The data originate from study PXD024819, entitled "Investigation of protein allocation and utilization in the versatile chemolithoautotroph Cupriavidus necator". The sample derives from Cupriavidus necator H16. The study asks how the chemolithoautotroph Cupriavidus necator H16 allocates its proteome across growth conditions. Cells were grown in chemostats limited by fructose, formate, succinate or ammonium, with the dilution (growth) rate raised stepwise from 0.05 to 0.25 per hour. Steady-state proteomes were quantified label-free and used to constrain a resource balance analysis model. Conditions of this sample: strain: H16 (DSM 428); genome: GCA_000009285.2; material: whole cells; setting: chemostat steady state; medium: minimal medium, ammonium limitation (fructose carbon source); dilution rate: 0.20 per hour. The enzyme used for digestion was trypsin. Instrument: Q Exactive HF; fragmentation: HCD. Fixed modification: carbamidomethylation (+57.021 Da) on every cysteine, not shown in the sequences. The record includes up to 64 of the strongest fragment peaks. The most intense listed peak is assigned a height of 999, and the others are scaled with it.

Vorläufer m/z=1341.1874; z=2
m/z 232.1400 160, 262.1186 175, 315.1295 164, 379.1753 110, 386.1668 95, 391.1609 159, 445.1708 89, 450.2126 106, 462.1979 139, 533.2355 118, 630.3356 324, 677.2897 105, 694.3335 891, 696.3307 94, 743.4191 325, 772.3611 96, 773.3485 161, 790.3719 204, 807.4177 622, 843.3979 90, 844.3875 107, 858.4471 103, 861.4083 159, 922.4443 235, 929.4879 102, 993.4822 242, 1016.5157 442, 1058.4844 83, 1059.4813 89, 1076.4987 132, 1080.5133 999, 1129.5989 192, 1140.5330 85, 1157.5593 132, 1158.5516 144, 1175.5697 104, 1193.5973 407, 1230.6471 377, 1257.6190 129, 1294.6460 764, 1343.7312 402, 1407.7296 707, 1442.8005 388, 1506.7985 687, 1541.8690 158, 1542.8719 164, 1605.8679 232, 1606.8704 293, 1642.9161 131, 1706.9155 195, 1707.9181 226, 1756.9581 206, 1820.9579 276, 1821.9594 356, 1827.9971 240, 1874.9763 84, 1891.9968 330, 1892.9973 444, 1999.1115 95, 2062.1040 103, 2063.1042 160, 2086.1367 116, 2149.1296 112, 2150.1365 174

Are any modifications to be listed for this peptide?
Yes, the peptide bears oxidation on M24.

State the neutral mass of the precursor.
In daltons, 2680.360, from (m/z − 1.00728) × 2.

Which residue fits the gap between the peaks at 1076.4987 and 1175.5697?
Gap 99.0710: valine (V), residue mass 99.0684.

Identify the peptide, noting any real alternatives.
FNEAASGLANTVVLTISADLPFAM(ox)GR
Assignment confidence: high
Also possible: none found

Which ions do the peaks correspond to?
232.1400: y2, 262.1186: b2, 315.1295: int(NEA), 379.1753: y3, 386.1668: int(NEAA), 391.1609: b3, 445.1708: b4-NH3, 450.2126: y4, 462.1979: b4, 533.2355: b5, 630.3356: y6-CH4SO, 677.2897: b7, 694.3335: y6, 743.4191: y7-CH4SO, 772.3611: b8-H2O, 773.3485: b8-NH3, 790.3719: b8, 807.4177: y7, 843.3979: b9-H2O, 844.3875: b9-NH3, 858.4471: y8-CH4SO, 861.4083: b9, 922.4443: y8, 929.4879: y9-CH4SO, 993.4822: y9, 1016.5157: y10-CH4SO, 1058.4844: b11-H2O, 1059.4813: b11-NH3, 1076.4987: b11, 1080.5133: y10, 1129.5989: y11-CH4SO, 1157.5593: b12-H2O, 1158.5516: b12-NH3, 1175.5697: b12, 1193.5973: y11, 1230.6471: y12-CH4SO, 1257.6190: b13-NH3, 1294.6460: y12, 1343.7312: y13-CH4SO, 1407.7296: y13, 1442.8005: y14-CH4SO, 1506.7985: y14, 1541.8690: y15-CH4SO, 1542.8719: y15-CH4SO 13C, 1605.8679: y15, 1606.8704: y15 13C, 1642.9161: y16-CH4SO, 1706.9155: y16, 1707.9181: y16 13C, 1756.9581: y17-CH4SO, 1820.9579: y17, 1821.9594: y17 13C, 1827.9971: y18-CH4SO, 1891.9968: y18, 1892.9973: y18 13C, 2062.1040: y20, 2063.1042: y20 13C, 2149.1296: y21, 2150.1365: y21 13C

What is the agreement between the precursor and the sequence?
theoretical_mz=1341.1838; error=+2.7 ppm.

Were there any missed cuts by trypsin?
No.

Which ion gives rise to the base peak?
m/z 1080.5133 corresponds to y10, i.e. the last 10 residues (SADLPFAMGR), charge 1+.